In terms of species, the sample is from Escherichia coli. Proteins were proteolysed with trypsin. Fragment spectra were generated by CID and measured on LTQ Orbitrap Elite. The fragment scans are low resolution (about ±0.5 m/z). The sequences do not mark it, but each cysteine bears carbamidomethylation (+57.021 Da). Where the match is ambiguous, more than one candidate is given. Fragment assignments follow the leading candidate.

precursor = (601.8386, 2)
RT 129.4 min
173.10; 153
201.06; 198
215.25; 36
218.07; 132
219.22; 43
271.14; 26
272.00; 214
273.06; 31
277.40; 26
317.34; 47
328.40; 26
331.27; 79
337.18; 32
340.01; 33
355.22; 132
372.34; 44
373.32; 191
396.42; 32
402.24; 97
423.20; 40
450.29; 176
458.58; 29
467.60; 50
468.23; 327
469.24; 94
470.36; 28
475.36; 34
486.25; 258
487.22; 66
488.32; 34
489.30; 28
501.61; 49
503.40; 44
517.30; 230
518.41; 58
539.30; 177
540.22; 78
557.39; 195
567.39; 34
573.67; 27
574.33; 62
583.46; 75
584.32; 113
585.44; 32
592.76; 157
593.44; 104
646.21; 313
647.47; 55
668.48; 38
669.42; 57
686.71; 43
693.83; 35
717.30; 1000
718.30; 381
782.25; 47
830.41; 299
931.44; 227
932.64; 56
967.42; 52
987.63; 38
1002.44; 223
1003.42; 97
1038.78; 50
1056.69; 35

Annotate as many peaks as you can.
a2 173.10
b2 201.06
y2 218.07
b3 272.00
y3 331.27
b4-H2O 355.22
b4 373.32
y4 402.24
b5-H2O 468.23
b5-H2O 13C 469.24
b5 486.25
b5 13C 487.22
y5 517.30
y5 13C 518.41
b6-H2O 539.30
b6-H2O 13C 540.22
b6 557.39
p-H2O++ 592.76
y6 646.21
y7 717.30
y7 13C 718.30
y8 830.41
y9 931.44
y9 13C 932.64
b10-H2O 967.42
y10 1002.44
y10 13C 1003.42

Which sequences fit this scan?
SLATLAEDALAK (confidence 99%)

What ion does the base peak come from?
m/z 717.30 corresponds to y7, i.e. the last 7 residues (AEDALAK), charge 1+.

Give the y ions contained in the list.
y2, y3, y4, y5, y6, y7, y8, y9 and y10.

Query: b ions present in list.
b2, b3, b4, b5 and b6.